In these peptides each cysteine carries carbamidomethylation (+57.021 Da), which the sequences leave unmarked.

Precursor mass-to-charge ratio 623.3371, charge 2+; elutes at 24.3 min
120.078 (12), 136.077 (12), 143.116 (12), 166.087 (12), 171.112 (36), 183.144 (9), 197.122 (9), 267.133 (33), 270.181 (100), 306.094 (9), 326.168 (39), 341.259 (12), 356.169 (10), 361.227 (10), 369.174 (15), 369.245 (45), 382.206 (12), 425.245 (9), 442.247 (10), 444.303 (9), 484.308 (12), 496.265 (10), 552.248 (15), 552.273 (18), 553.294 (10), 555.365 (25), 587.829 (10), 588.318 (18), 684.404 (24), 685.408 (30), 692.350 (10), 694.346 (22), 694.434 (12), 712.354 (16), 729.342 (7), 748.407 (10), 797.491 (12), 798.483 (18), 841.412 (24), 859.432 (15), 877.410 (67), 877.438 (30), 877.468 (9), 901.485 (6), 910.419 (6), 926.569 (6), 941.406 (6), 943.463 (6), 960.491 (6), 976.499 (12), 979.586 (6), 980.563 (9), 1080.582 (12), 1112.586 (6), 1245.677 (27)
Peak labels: 166.087 y1, 267.133 y2, 552.273 y5, 877.438 y8, 976.499 y9, 171.112 b2, 270.181 b3, 369.245 b4, 694.434 b7, 1080.582 b11, 859.432 y8-H2O, 143.116 a2, 341.259 a4, 1245.677 precursor, 326.168 internal-PLD, 425.245 internal-VPLD, 120.078 imm F
Possible identities:
#1 AVVVPLDPTSTF, probability 0.99
PTMs: none; Formula: C58H92N12O18; Error: -4.5 ppm; Matched intensity: 46%; Bond coverage: 6 of 11; Neutral mass: 1244.660 Da; Specificity: one end was not made by the enzyme; Residues the ladder does not order: A1-V2, P5-D7, P8-S10

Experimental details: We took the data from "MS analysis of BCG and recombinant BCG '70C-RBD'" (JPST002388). Sample details: organism: Mycobacterium bovis BCG; medium: Sauton medium; extract: SDS-PAGE gel band, in-gel trypsin digest. Proteolysis was carried out with trypsin. Instrument used: TripleTOF 5600.